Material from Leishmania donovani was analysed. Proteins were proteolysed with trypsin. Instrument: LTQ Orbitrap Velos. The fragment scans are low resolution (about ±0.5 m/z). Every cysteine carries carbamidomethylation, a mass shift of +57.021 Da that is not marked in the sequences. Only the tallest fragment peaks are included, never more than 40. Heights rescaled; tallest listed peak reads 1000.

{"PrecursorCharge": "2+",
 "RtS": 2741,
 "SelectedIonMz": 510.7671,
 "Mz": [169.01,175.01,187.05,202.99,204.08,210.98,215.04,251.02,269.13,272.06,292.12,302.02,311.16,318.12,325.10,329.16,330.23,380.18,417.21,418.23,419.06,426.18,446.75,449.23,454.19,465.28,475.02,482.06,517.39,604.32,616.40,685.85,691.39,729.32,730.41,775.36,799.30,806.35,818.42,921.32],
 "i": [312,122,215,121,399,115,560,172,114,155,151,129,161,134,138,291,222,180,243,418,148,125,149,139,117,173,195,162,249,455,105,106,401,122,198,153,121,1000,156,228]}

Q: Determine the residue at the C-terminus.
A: Lysine [K].

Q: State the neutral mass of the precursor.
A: A neutral mass of 1019.520 Da follows from (m/z − 1.00728) × 2.

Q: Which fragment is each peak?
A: 187.05 = a2 or y2-17 | 204.08 = y2 | 215.04 = b2 | 302.02 = a3 | 417.21 = b4 | 418.23 = y4 | 419.06 = y4 isotope | 517.39 = y5 | 604.32 = y6 | 691.39 = y7 | 799.30 = b8-18 | 806.35 = y8 | 921.32 = y9

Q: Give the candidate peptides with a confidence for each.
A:
1. VDDSSVTIGK, probability 99%

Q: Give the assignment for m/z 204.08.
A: Assignment for m/z 204.08: y2, i.e. the last 2 residues (GK), charge 1+.

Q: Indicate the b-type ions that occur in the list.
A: b2 and b4.

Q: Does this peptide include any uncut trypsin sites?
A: No, none.

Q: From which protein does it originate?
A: glycine--tRNA ligase (LdCL_360047300, A0A3Q8IPA6), residues 545 to 554 (not unique: other genes encoding it, 2).